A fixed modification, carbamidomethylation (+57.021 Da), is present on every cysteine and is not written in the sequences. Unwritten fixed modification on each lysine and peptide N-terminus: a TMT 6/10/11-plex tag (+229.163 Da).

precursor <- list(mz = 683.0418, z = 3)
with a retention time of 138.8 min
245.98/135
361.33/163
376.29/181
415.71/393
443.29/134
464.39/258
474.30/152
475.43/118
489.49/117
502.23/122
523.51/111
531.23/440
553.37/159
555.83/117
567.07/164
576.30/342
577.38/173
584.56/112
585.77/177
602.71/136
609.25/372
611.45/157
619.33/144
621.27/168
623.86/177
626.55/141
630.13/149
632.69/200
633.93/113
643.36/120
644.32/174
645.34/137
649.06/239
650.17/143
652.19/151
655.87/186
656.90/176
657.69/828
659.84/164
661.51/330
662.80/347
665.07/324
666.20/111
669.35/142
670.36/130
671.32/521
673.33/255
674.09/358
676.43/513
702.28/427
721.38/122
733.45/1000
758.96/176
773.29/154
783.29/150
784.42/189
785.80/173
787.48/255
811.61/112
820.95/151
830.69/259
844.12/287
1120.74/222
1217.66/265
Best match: SLFVGPPPSEYLGLDAR
Conf.: secure, 99%
Modified residues: only the fixed ones
Chemical formula: C92[13C]4H148N21[15N]O27
Precursor error: +2.3 ppm
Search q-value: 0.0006
Taxon: Paratrimastix pyriformis
Cleavage: one end was not made by the enzyme
Order not shown by the fragments: S1-V4, P8-Y11, A16-R17
Explained peaks: 245.98 -> y2, 361.33 -> y3, 474.30 -> y4, 531.23 -> y5, 644.32 -> y6, 1120.74 -> y10, 1217.66 -> y11, 609.25 -> y11++, 657.69 -> y12++, 676.43 -> b4, 733.45 -> b5, 830.69 -> b6, 702.28 -> b11++, 758.96 -> b12++, 787.48 -> b13++, 844.12 -> b14++

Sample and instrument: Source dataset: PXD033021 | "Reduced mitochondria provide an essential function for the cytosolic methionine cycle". Source species: Paratrimastix pyriformis. Enzyme used for proteolysis: trypsin. Instrument used: Orbitrap Fusion. Fragmentation used: CID. Fragment m/z values are accurate only to about 0.5.